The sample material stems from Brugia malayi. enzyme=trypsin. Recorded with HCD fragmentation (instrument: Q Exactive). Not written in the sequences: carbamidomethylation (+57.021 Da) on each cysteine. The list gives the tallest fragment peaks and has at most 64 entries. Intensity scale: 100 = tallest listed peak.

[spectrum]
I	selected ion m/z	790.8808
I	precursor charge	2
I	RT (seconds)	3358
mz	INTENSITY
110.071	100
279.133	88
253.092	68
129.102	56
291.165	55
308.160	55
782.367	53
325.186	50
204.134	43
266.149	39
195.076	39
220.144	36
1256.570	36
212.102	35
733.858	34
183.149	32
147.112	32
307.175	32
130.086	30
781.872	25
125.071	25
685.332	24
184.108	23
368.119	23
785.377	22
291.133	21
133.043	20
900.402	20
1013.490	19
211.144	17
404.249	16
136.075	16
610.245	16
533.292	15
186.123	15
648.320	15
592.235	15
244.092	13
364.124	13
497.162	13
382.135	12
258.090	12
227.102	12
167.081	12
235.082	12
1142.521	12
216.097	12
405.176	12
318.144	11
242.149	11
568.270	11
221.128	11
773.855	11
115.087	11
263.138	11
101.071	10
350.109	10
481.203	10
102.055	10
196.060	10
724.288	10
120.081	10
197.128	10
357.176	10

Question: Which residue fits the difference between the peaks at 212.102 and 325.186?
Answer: The residue mass of leucine or isoleucine (L/I) is 113.084, which matches the gap of 113.084.

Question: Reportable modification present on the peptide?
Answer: None.

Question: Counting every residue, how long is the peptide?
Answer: It contains 14 residues.

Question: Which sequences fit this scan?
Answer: NPLNELDHDELSGK [0.99]

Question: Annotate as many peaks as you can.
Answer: 147.112 y1 +K, 204.134 y2 +G, 291.165 y3 +S, 404.249 y4 +L, 533.292 y5 +E, 648.320 y6 +D, 785.377 y7 +H, 900.402 y8 +D, 1013.490 y9 +L, 1142.521 y10 +E, 1256.570 y11 +N, 685.332 y12++ +L, 733.858 y13++ +P, 212.102 b2 +NP, 325.186 b3 +L, 568.270 b5 +NE, 129.102 y1-H2O, 130.086 y1-NH3, 186.123 y2-H2O, 195.076 b2-NH3, 307.175 b3-H2O, 308.160 b3-NH3, 184.108 a2, 781.872 parent-H2O++, 782.367 parent-NH3++, 183.149 PL-CO internal, 211.144 PL internal, 216.097 NE-CO internal, 244.092 NE internal, 253.092 DH internal, 357.176 LNE internal, 364.124 HDE-H2O internal, 368.119 DHD internal, 382.135 HDE internal, 481.203 LDHD internal, 497.162 DHDE internal, 102.055 imm(E), 110.071 imm(H)

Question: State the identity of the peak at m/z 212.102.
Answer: m/z 212.102 is identified as b2, representing the first 2 residues (NP), charge 1+.